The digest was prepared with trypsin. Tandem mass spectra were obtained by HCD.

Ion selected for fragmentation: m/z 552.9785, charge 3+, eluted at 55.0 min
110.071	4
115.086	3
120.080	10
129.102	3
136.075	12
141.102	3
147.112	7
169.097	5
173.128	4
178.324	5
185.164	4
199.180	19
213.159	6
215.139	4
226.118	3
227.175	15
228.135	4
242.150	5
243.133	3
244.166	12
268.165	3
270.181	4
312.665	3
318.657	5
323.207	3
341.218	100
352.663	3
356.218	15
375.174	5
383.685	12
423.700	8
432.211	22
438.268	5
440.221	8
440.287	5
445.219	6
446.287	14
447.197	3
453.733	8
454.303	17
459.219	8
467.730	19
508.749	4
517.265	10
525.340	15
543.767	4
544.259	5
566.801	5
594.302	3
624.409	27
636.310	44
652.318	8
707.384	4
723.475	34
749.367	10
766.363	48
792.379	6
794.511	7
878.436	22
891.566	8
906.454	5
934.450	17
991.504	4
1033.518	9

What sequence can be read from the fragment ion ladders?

For the precursor at m/z 552.9785 in charge state 3+, the neutral mass is 1655.914 Da.

y-ion ladder, read starting at the C-terminus, from H2O plus a proton (19.018):
y1 147.112: +128.094 = K
y2 244.166: +97.054 = P
y3 341.218: +97.052 = P
y4 454.303: +113.085 = L/I
y5 525.340: +71.037 = A
y6 624.409: +99.069 = V
y7 723.475: +99.066 = V
y8 794.511: +71.036 = A
y9 891.566: +97.055 = P
From the final y ion to the full peptide (MH+): 765.35 = a gap, left open

With a proton (1.007) as the starting point, the b ladder from the N-terminus reads:
b? 652.318: +651.311 = a gap, left open
b? 766.363: +114.045 = N
b? 934.450: +168.087 = maybe A + P; order not shown
b? 1033.518: +99.068 = V

Partial sequence: <651.311>NPAVVALPPK. Leu and Ile weigh the same, so both are written L.

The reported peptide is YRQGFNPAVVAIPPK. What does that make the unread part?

YRQGF accounts for the 651.311 gap (calc. 651.313).
The peptide's calculated mass is 1655.915 Da.

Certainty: 99%
Matched peaks:
- 120.080: imm. F
- 129.102: y1-H2O
- 136.075: imm. Y
- 141.102: internal PA-CO
- 147.112: y1
- 169.097: internal PA
- 244.166: y2
- 268.165: internal PAV
- 270.181: internal AVV
- 323.207: y3-H2O
- 341.218: y3
- 375.174: b6-NH3^2
- 383.685: b6^2
- 423.700: b7-NH3^2
- 432.211: b7^2
- 438.268: internal PAVVA
- 446.287: y9^2
- 447.197: internal QGFN
- 454.303: y4
- 459.219: b8-NH3^2
- 467.730: b8^2
- 508.749: b9-NH3^2
- 517.265: b9^2
- 525.340: y5
- 566.801: b10^2
- 624.409: y6
- 652.318: b5
- 707.384: b13^2
- 723.475: y7
- 766.363: b6
- 794.511: y8
- 891.566: y9
- 906.454: a8
- 934.450: b8
- 1033.518: b9